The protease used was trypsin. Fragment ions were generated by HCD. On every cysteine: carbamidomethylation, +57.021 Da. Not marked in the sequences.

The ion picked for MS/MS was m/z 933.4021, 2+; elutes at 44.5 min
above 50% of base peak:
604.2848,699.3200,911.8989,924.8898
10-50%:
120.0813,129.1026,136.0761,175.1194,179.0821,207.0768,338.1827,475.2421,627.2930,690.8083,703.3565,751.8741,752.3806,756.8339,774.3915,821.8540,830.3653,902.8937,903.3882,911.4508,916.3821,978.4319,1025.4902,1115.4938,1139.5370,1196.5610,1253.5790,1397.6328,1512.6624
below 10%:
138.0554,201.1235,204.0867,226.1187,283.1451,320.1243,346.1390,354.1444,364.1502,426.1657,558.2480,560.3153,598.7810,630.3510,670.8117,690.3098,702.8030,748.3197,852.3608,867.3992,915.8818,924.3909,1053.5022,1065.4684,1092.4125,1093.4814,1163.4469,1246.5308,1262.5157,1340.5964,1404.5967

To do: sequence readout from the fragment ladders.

Precursor: m/z 933.4021; charge: 2+; neutral mass: 1864.790 Da.

Start at 19.018 (water plus a proton) and follow the y series from the C-terminus:
y1 175.1194: +156.1016 = R
y2 338.1827: +163.0633 = Y
y3 475.2421: +137.0594 = H
y4 604.2848: +129.0427 = E
y5 703.3565: +99.0717 = V
y6 774.3915: +71.0350 = A
y7 911.4508: +137.0593 = H
y8 1025.4902: +114.0394 = N
y9 1139.5370: +114.0468 = N
y10 1196.5610: +57.0240 = G
y11 1253.5790: +57.0180 = G
y13 1397.6328: +144.0538 = a gap consistent with G + S
y14 1512.6624: +115.0296 = D
Subtract the last y ion from the whole peptide (MH+): 353.13 = residues not identified by this step

b series (read from the N-terminus; start 1.007, a proton):
b1 207.0768: +206.0695 = Y with the terminal +43.01
b2 354.1444: +147.0676 = F
b(n) 1092.4125: +738.2681 = residues not identified by this step
b(n) 1163.4469: +71.0344 = A
b(n) 1262.5157: +99.0688 = V

Together the steps give (carb)-YFD[144.0538 Da]GGNNHAVEHYR, with each open stretch written as its mass.

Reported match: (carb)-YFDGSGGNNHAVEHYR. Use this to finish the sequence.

The gap of 144.0538 is GS, calculated 144.053.
Its calculated mass is 1864.788 Da, and the precursor gives 1864.790.

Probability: 99%
What each peak is: y13^2 = 699.3200; precursor-NH3^2 = 924.8898; y4 = 604.2848; y3 = 475.2421; y6 = 774.3915; y1 = 175.1194; y15^2 = 830.3653; b1 = 207.0768; y5 = 703.3565; y14^2 = 756.8339; Imm-Y = 136.0761; y7 = 911.4508; y2 = 338.1827; y11^2 = 627.2930; a1 = 179.0821; y13-NH3^2 = 690.8083; y14 = 1512.6624; y11 = 1253.5790; Imm-F = 120.0813; y8 = 1025.4902; y10 = 1196.5610; y15-NH3^2 = 821.8540; y9 = 1139.5370; y13 = 1397.6328; y12^2 = 670.8117; int(FDG) = 320.1243; b2 = 354.1444; y13-H2O^2 = 690.3098; precursor-H2O^2 = 924.3909; b11 = 1163.4469; y10^2 = 598.7810; y14-NH3^2 = 748.3197; b10 = 1092.4125; b12 = 1262.5157